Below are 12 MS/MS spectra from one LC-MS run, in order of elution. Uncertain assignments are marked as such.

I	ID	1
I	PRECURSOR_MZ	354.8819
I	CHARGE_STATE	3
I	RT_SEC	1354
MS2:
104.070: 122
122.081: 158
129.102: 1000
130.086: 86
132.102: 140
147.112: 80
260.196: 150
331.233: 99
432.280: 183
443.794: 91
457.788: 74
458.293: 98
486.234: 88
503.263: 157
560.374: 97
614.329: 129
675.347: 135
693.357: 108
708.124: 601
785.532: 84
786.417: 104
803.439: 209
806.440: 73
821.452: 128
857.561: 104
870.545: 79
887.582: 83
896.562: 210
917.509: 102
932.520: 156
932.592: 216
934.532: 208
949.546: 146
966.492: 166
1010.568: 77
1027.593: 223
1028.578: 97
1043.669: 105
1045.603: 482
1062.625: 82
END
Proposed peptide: KKMDKTAKL, probability 0.99
Fragment assignments:
b2++: 129.102
y1+: 132.102
y2+: 260.196
y3+: 331.233
y4+: 432.280
b4-NH3+: 486.234
b4+: 503.263
y5+: 560.374
b5-NH3+: 614.329
b7-NH3+: 786.417
b7+: 803.439
y7+: 806.440
y8-NH3+: 917.509
y8+: 934.532
prec+: 1062.625

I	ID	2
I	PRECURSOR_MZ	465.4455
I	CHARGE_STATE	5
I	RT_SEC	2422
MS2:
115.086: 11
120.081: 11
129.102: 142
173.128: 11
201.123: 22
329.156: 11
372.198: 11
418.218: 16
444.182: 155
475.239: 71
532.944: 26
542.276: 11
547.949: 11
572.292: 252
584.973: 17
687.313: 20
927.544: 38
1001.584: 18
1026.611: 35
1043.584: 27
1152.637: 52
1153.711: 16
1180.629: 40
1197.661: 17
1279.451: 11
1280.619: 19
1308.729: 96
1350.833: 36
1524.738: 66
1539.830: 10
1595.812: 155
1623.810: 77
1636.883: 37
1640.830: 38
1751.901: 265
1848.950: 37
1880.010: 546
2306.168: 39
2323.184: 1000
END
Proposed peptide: RGDDSRPGPWRPFVKPGGWR, probability 0.99
Fragment assignments:
imm(F): 120.081
b3+: 329.156
y3+: 418.218
b4+: 444.182
y4+: 475.239
y5+: 572.292
b6+: 687.313
y9+: 1043.584
b11+: 1280.619
b13+: 1524.738
y13+: 1539.830
a14+: 1595.812
b14+: 1623.810
y14+: 1636.883
b15+: 1751.901
b16+: 1848.950
y16+: 1880.010
prec+: 2323.184

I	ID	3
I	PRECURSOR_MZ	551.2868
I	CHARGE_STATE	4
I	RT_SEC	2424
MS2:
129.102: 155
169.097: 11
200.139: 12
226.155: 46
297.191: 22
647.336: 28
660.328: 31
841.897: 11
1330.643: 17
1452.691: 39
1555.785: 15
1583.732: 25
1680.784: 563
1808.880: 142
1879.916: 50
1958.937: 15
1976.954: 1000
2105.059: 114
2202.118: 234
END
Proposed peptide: PKPAKPMSQMRMATPMLMR, probability 0.90
Fragment assignments:
int PA: 169.097
int AK: 200.139
b2+: 226.155
int KPA: 297.191
y5+: 647.336
y12+: 1452.691
b14+: 1555.785
y13+: 1583.732
y14+: 1680.784
y15+: 1808.880
y16+: 1879.916
y17+: 1976.954
y18+: 2105.059
prec+: 2202.118

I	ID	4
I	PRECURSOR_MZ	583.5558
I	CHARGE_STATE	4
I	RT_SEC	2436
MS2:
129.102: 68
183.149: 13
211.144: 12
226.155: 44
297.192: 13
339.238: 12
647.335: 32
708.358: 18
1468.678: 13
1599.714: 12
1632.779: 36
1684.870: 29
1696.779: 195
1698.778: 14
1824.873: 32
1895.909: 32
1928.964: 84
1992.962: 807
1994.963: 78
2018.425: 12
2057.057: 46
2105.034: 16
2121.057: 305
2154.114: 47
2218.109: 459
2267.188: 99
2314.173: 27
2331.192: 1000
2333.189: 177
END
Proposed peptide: LPKPAKPMSQMRM[Oxidation]ATPMLMR, probability 0.50; alternatively LPKPAKPMSQM[Oxidation]RMATPMLMR, probability 0.35; alternatively LPKPAKPM[Oxidation]SQMRMATPMLMR, probability 0.05
Too few site-determining ions to place the modification firmly.
Fragment assignments for the leading candidate:
a2+: 183.149
b2+: 211.144
int PK: 226.155
int KPA: 297.192
b3+: 339.238
y5+: 647.335
y12+: 1468.678
y13+: 1599.714
y14-CH4SO+: 1632.779
b15+: 1684.870
y14+: 1696.779
y15+: 1824.873
y16+: 1895.909
y17-CH4SO+: 1928.964
y17+: 1992.962
y18-CH4SO+: 2057.057
y18+: 2121.057
y19-CH4SO+: 2154.114
y19+: 2218.109
prec+: 2331.192

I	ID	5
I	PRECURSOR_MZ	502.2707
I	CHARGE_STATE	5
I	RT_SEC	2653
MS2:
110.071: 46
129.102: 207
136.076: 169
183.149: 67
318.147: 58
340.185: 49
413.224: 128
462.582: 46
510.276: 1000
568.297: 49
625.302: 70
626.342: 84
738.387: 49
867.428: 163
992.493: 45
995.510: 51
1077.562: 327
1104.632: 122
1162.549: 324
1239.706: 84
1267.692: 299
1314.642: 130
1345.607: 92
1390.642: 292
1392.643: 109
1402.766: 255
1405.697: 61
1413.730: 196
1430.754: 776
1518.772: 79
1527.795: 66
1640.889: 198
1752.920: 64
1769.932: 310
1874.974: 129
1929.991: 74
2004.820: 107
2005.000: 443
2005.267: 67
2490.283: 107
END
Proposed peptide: KELKALFHHYYPIEIDPHRT, probability 0.90
Fragment assignments:
imm(H): 110.071
imm(Y): 136.076
int PIE: 340.185
y3+: 413.224
y4+: 510.276
int PIEID: 568.297
y5+: 625.302
y6+: 738.387
y7+: 867.428
y9+: 1077.562
b9+: 1104.632
b10+: 1267.692
a11+: 1402.766
b11-NH3+: 1413.730
b11+: 1430.754
b12+: 1527.795
b13+: 1640.889
b14+: 1769.932

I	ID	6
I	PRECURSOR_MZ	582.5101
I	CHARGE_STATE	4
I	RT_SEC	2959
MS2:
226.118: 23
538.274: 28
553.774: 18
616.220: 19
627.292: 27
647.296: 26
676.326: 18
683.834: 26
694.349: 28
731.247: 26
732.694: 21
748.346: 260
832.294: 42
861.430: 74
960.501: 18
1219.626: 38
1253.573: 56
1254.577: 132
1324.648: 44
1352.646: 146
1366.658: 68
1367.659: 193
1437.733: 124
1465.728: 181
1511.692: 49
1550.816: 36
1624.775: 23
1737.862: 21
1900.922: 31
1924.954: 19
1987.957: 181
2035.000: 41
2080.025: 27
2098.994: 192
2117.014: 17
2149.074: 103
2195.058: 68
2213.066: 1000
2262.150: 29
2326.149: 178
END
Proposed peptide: WKTGMFERMSLQTDEDEHS, probability 0.90
Fragment assignments:
y5+: 616.220
y6+: 731.247
y7+: 832.294
b10+: 1254.577
b11+: 1367.659

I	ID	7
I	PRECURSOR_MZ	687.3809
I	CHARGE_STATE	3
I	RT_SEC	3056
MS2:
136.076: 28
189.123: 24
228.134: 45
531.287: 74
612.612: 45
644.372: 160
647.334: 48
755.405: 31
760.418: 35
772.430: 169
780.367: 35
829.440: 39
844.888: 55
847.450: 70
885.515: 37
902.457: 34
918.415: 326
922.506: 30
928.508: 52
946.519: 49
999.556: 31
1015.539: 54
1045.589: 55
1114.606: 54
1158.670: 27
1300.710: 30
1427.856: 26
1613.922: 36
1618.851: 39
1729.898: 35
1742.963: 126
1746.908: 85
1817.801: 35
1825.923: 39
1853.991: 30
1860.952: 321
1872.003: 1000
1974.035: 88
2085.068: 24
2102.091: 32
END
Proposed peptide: GGAPRAHLSVVLLRGEEELG, probability 0.99
Fragment assignments:
y2+: 189.123
b7+: 647.334
b8+: 760.418
b9-H2O+: 829.440
b9+: 847.450
y8+: 902.457
b10-H2O+: 928.508
b10+: 946.519
y9+: 1015.539
b11+: 1045.589
y10+: 1114.606
b12+: 1158.670
y12+: 1300.710
b14+: 1427.856
b16+: 1613.922
b17+: 1742.963
b18-H2O+: 1853.991
b18+: 1872.003
Likely also present: YQQQGRLDKLTVTSQNLQLENLR [z=4] - y4+ 531.287, y5+ 644.372, y6+ 772.430, y7+ 885.515, y8+ 999.556, b14+ 1618.851, b15+ 1746.908, b16+ 1860.952, b17+ 1974.035, b18+ 2102.091

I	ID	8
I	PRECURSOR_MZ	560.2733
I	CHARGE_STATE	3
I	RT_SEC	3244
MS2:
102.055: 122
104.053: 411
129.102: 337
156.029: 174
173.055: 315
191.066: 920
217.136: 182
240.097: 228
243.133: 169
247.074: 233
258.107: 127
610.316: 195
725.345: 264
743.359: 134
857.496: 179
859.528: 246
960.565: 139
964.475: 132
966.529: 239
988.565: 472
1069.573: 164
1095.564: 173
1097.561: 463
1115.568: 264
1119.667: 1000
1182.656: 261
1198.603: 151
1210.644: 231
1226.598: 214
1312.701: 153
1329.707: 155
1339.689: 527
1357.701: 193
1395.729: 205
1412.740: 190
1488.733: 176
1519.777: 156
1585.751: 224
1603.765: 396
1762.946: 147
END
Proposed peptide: EQEKIDKLMIEMDG, probability 0.90
Fragment assignments:
a1+: 102.055
imm(M): 104.053
y2-H2O+: 173.055
y2+: 191.066
b2-H2O+: 240.097
int IE: 243.133
int MD: 247.074
b2+: 258.107
b5-H2O+: 610.316
b6-H2O+: 725.345
b6+: 743.359
b8-H2O+: 966.529
b9-H2O+: 1097.561
b9+: 1115.568
b10-H2O+: 1210.644
a11+: 1329.707
b11-H2O+: 1339.689
b11+: 1357.701
b12+: 1488.733
b13-H2O+: 1585.751
b13+: 1603.765

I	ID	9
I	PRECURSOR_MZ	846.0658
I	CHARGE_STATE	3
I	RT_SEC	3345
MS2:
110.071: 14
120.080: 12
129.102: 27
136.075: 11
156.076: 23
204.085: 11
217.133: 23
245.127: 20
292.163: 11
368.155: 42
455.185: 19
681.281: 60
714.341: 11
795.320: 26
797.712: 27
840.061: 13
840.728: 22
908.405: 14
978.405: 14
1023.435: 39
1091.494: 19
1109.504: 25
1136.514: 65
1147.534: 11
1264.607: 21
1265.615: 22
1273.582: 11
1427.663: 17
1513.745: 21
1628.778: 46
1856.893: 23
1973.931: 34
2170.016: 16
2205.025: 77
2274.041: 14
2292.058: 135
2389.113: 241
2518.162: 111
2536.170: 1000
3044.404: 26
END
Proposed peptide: FPSGSSSSSATIYKIDINPESPDH, probability 0.99
Fragment assignments:
imm(H): 110.071
imm(F): 120.080
imm(Y): 136.075
y1+: 156.076
a2+: 217.133
b2+: 245.127
int YK: 292.163
y3+: 368.155
y4+: 455.185
y6+: 681.281
y12++: 714.341
y7+: 795.320
prec-H2O+++: 840.061
y8+: 908.405
b11-H2O+: 978.405
y9+: 1023.435
b12-H2O+: 1091.494
b12+: 1109.504
y10+: 1136.514
y11+: 1264.607
y11+ 13C: 1265.615
y12+: 1427.663
b15+: 1513.745
b16+: 1628.778
y18+: 1973.931
y21+: 2205.025
y22-H2O+: 2274.041
y22+: 2292.058
y23+: 2389.113
prec+: 2536.170

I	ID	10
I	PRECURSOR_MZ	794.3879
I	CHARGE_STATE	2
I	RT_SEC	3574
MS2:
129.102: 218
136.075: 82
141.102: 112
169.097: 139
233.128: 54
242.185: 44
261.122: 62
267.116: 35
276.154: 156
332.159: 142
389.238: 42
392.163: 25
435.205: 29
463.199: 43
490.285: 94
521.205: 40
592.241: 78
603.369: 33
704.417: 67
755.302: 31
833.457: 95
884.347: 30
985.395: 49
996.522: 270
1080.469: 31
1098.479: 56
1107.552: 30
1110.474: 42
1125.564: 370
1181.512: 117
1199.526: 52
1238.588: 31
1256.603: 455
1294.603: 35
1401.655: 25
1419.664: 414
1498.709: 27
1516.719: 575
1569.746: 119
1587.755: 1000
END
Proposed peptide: APYMEYETLTLKE, probability 0.99
Fragment assignments:
imm(Y): 136.075
a2+: 141.102
b2+: 169.097
int PY-CO: 233.128
int LK: 242.185
int PY: 261.122
y2+: 276.154
b3+: 332.159
y3+: 389.238
int PYM: 392.163
a4+: 435.205
b4+: 463.199
y4+: 490.285
int PYME: 521.205
b5+: 592.241
y5+: 603.369
y6+: 704.417
b6+: 755.302
y7+: 833.457
b7+: 884.347
b8+: 985.395
y8+: 996.522
b9-H2O+: 1080.469
b9+: 1098.479
y9-H2O+: 1107.552
y9+: 1125.564
b10-H2O+: 1181.512
b10+: 1199.526
y10-H2O+: 1238.588
y10+: 1256.603
b11-H2O+: 1294.603
y11-H2O+: 1401.655
y11+: 1419.664
y12-H2O+: 1498.709
y12+: 1516.719
prec+: 1587.755

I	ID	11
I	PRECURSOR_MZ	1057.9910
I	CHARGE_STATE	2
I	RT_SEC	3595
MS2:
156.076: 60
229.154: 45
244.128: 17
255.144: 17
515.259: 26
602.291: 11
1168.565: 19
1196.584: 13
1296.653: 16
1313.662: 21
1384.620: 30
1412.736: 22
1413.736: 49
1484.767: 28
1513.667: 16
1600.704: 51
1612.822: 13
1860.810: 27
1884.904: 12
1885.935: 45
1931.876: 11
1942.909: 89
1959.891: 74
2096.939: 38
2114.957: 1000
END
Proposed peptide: GDSSIRYFEITDESPYVH, probability 0.90
Fragment assignments:
y1+: 156.076
y2+: 255.144
y4+: 515.259
y5+: 602.291
b10+: 1168.565
b13+: 1513.667
b14+: 1600.704
b16+: 1860.810
y16+: 1942.909
b17+: 1959.891
prec+: 2114.957

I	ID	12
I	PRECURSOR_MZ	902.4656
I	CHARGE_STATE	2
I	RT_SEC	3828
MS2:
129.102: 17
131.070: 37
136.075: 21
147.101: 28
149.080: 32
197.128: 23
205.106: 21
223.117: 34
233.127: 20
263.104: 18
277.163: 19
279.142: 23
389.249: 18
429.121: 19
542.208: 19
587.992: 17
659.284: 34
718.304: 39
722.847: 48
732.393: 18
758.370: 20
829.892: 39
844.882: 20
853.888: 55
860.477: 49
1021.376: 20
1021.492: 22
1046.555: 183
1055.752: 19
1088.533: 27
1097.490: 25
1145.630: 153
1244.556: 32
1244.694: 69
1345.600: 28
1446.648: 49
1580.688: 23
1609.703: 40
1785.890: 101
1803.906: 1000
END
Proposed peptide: EDDSLVVWKEVDLTR, probability 0.90
Fragment assignments:
y3+: 389.249
b4-H2O+: 429.121
b5-H2O+: 542.208
b6+: 659.284
y6+: 732.393
y7+: 860.477
y8+: 1046.555
y9+: 1145.630
y10+: 1244.694
prec+: 1803.906
Likely also present: VPYTTFIEHPMAGVDE [z=2] - b2+ 197.128, y7+ 718.304, b9+ 1088.533, y10+ 1097.490, y11+ 1244.556, y12+ 1345.600, y13+ 1446.648, y14+ 1609.703

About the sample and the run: Origin (species): Bos taurus. Sample preparation did not include digestion with a protease.